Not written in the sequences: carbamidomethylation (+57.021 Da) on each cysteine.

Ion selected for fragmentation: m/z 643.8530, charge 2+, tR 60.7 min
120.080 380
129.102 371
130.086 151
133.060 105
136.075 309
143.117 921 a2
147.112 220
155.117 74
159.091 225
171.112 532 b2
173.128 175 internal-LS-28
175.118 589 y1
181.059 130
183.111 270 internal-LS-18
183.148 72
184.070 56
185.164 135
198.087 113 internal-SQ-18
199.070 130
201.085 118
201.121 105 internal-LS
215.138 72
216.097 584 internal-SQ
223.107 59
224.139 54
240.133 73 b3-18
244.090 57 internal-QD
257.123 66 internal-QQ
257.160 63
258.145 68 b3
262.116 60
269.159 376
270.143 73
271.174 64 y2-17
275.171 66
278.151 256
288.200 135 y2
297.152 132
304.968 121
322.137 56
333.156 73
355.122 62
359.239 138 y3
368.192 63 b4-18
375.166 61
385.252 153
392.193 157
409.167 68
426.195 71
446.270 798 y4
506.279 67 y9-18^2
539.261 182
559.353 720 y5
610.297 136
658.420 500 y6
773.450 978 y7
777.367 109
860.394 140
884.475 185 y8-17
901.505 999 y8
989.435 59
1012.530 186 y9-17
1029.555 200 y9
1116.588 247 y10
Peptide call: GLSQQDVISALR, probability 99%
Precursor error: -5.9 ppm; Share of listed intensity explained: 63%; Cleavages seen: 10 of 11; Stretches of unproven order: G1-L2

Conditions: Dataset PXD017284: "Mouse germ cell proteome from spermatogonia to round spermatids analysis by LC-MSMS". The sample under study is from Mus musculus. Sample conditions: material: male germ cells; fraction: fraction 3. Digestion: trypsin. For these measurements the instrument was Q Exactive HF and fragmentation was done by HCD.